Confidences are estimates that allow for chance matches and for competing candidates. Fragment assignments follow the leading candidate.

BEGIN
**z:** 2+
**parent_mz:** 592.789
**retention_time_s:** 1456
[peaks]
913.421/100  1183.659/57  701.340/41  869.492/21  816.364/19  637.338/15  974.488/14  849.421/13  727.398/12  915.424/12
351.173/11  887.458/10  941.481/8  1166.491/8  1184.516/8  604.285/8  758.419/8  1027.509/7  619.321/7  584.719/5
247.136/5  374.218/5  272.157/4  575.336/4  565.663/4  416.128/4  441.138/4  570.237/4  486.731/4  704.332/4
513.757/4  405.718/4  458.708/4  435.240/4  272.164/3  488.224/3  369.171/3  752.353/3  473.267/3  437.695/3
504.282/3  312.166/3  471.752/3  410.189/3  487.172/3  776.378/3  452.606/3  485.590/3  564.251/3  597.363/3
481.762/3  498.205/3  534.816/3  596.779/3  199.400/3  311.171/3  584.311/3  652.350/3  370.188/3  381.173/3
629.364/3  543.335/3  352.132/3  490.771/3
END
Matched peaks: 272.164: b3; 351.173: y6^2+; 513.757: y9^2+; 604.285: y5; 637.338: y6-CH4SO; 701.340: y6; 816.364: y7; 849.421: y8-CH4SO; 913.421: b9
Peptide candidates:
1) TGLPDPAM[Oxidation]NPR, 99%
Chemical formula: C49H81N15O17S
Theoretical neutral mass: 1183.5656 Da
Share of listed intensity explained: 40%
Cleavages seen: 6 of 10
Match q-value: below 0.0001
Measured neutral mass: 1183.563 Da

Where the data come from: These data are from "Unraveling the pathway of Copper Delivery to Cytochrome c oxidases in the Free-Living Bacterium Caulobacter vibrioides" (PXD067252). Biological source: Caulobacter vibrioides NA1000. Conditions of this sample: strain: NA1000; material: whole cells. Proteolysis was carried out with trypsin. The mass spectrometer was timsTOF Pro.